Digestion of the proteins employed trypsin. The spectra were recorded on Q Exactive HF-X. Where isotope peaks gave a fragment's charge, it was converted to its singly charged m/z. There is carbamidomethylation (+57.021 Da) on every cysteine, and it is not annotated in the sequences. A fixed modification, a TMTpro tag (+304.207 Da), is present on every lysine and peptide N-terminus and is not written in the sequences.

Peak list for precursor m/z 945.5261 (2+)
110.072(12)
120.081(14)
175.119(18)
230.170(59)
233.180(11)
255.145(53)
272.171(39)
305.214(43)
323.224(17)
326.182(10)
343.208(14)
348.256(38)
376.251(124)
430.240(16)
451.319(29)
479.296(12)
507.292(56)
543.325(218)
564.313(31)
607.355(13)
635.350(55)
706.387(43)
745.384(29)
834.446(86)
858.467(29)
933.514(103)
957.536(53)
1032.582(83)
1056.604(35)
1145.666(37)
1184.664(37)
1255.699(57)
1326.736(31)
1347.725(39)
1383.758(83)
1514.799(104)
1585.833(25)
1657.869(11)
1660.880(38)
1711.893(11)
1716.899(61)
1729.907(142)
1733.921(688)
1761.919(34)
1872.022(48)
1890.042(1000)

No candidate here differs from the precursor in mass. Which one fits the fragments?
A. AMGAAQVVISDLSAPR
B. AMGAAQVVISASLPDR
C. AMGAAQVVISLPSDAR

A, AMGAAQVVISDLSAPR.

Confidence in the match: 99%
Identified fragments:
mz,ion
175.119,y(1)
255.145,y(2)-NH3
272.171,y(2)
305.214,tag ion
326.182,y(3)-NH3
343.208,y(3)
348.256,a(1)
376.251,b(1)
430.240,y(4)
479.296,a(2)
507.292,b(2)
543.325,y(5)
564.313,b(3)
607.355,a(4)
635.350,b(4)
706.387,b(5)
745.384,y(7)
834.446,b(6)
858.467,y(8)
933.514,b(7)
957.536,y(9)
1032.582,b(8)
1056.604,y(10)
1145.666,b(9)
1184.664,y(11)
1255.699,y(12)
1326.736,y(13)
1347.725,b(11)
1383.758,y(14)
1514.799,y(15)
1890.042,precursor